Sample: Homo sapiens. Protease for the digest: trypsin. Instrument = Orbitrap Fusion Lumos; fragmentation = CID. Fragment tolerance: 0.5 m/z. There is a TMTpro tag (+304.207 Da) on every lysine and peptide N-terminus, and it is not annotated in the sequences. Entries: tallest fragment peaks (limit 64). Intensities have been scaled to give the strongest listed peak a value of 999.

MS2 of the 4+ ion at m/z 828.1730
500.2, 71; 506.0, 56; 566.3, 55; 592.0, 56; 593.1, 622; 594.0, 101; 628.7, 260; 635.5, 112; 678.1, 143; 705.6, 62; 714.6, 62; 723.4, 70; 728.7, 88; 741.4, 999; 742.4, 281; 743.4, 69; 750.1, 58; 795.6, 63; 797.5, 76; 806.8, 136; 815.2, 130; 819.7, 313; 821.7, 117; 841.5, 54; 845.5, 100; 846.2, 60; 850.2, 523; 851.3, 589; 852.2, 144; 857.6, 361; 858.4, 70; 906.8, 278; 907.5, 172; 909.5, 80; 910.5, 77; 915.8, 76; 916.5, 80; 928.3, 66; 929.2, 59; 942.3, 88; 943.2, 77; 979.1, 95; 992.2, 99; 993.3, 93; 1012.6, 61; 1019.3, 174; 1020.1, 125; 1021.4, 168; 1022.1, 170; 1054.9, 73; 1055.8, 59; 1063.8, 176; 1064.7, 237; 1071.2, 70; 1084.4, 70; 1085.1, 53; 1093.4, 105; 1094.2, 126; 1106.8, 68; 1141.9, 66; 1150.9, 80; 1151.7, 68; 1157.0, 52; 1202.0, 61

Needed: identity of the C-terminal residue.
That is arginine (R).

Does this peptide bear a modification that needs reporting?
Modifications to report: none.

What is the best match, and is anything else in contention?
1. YDSAPATDGSGTALGWTVAWKNNYR, probability 99%

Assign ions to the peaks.
y4 at 566.3; y6++ at 593.1; y13+++ or y7++ at 628.7; b10++ at 635.5; y8++ at 678.1; y9++ at 728.7; b4 at 741.4; b4 13C at 742.4; b13++ at 750.1; b14++ at 806.8; y10++ at 821.7; y11++ at 850.2; y21+++ at 857.6; y12++ at 906.8; b6 at 909.5; y13++ at 942.3; y15++ at 1021.4; b19++ at 1063.8; y16++ at 1064.7; y17++ at 1093.4

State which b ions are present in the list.
b4, b6, b10, b13, b14 and b19.

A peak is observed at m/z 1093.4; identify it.
The ion y17++ accounts for m/z 1093.4: the last 17 residues (GSGTALGWTVAWKNNYR), charge 2+.

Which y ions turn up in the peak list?
y4, y6, y8, y9, y10, y11, y12, y13, y15, y16, y17 and y21.